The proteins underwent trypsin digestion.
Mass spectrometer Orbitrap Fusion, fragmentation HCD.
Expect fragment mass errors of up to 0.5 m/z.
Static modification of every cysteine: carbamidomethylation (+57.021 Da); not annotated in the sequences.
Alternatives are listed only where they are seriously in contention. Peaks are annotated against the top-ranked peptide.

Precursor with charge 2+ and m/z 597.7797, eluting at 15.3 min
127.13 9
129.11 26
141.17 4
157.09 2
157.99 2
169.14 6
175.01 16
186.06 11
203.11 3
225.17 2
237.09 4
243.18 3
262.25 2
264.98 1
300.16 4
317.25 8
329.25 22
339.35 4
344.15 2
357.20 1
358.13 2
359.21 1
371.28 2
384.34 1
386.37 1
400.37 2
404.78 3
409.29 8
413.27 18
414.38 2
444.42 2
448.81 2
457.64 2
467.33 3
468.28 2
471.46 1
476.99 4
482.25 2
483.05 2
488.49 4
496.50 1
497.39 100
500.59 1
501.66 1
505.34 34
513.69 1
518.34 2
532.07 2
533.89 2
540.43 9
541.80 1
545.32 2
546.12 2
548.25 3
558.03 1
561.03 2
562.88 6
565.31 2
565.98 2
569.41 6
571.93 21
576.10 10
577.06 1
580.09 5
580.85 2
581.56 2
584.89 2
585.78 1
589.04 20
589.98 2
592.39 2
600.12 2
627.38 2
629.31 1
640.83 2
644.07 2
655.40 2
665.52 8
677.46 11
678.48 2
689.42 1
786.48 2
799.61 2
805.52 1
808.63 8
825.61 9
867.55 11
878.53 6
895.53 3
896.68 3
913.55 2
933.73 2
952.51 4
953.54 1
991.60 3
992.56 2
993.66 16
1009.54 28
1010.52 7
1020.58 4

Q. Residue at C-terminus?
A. R, that is, arginine.

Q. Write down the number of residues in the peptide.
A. Length: 11 residues.

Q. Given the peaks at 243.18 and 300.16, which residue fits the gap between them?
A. Observed 56.98, residue mass 57.02, matched to glycine (G).

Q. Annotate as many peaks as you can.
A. b2-NH3 (169.14), y1 (175.01), b2 (186.06), b3 (243.18), b4 (300.16), y5 2+ (339.35), y6 2+ (404.78), y3 (409.29), y8 2+ (476.99), y9 2+ (505.34), b6 (518.34), y4 (540.43), y10 2+ (569.41), p-H2O 2+ (589.04), b7 (655.40), y5 (677.46), y5 isotope (678.48), y6 (808.63), y7-NH3 (878.53), y7 (895.53), y8 (952.51), y8 isotope (953.54), y9-H2O (991.60), y9-H2O isotope (992.56), y9 (1009.54), y9 isotope (1010.52), b10 (1020.58)

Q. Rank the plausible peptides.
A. GKGGSMHMFSR (secure)

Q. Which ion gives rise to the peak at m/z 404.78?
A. The peak at m/z 404.78 is y6 2+: the last 6 residues (MHMFSR), charge 2+.

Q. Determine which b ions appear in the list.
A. b2, b3, b4, b6, b7 and b10.